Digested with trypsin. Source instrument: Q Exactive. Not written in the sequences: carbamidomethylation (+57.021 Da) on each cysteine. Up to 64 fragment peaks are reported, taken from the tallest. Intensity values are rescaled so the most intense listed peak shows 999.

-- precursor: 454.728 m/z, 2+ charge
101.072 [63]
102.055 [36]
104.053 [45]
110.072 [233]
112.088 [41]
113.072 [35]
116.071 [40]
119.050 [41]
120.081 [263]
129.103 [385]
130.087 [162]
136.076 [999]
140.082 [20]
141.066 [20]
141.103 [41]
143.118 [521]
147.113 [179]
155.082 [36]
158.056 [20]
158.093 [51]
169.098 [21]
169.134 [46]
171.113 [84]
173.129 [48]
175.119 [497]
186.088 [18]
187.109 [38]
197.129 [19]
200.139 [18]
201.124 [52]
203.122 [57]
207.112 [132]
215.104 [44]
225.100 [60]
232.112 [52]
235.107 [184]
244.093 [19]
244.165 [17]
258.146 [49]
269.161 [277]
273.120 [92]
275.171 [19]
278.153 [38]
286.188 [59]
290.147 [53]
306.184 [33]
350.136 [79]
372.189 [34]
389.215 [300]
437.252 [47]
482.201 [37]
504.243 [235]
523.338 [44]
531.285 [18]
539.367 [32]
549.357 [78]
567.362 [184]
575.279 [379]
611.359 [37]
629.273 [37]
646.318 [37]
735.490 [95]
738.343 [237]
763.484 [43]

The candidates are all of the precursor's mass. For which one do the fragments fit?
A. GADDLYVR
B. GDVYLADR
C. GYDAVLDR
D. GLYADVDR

Best fit: D
Matched b and y ions by option: 3 for A, 2 for B, 2 for C and 7 for D.

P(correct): 0.99
Ions assigned: {"112.088": "R-17 immonium", "136.076": "Y immonium", "143.118": "a2", "158.093": "y1-17", "171.113": "b2", "175.119": "y1", "187.109": "internal DV-28", "207.112": "internal YA-28", "215.104": "internal DV", "235.107": "internal YA", "273.120": "y2-17", "290.147": "y2", "306.184": "a3", "350.136": "internal YAD", "372.189": "y3-17", "389.215": "y3", "504.243": "y4", "575.279": "y5", "738.343": "y6"}